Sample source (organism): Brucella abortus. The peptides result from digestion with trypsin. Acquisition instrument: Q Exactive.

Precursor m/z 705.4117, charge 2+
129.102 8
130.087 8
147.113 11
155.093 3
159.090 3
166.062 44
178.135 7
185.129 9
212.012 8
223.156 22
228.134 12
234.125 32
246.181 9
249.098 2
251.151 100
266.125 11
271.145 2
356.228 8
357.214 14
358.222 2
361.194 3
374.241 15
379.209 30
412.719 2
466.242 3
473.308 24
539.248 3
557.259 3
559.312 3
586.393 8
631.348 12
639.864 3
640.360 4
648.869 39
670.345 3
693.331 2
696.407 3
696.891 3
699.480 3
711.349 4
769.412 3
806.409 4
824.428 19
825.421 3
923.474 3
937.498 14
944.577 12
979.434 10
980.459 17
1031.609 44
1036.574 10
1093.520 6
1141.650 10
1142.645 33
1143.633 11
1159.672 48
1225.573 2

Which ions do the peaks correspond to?
147.113 y1+ +K; 246.181 y2+ +V; 374.241 y3+ +Q; 473.308 y4+ +V; 586.393 y5+ +I; 699.480 y6+ +L; 944.577 y9+ +GST; 1031.609 y10+ +S; 1159.672 y11+ +Q; 648.869 y12++ +H; 251.151 b2+ +IH; 379.209 b3+ +Q; 466.242 b4+ +S; 711.349 b7+ +GST; 824.428 b8+ +L; 412.719 b8++; 1036.574 b10+ +IV; 129.102 y1-H2O+; 130.087 y1-NH3+; 356.228 y3-H2O+; 357.214 y3-NH3+; 1141.650 y11-H2O+; 1142.645 y11-NH3+; 639.864 y12-H2O++; 640.360 y12-NH3++; 361.194 b3-H2O+; 693.331 b7-H2O+; 806.409 b8-H2O+; 223.156 a2+; 696.407 prec-H2O++; 696.891 prec-NH3++; 228.134 internal VQ; 266.125 internal HQ

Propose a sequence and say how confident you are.
#1 IHQSGSTLIVQVK (confident)

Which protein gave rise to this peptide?
Outer membrane protein assembly factor BamA (bamA, Q57CY5), residues 92 to 104.

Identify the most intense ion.
Identity of m/z 251.151: b2+ - the first 2 residues (IH), charge 1+.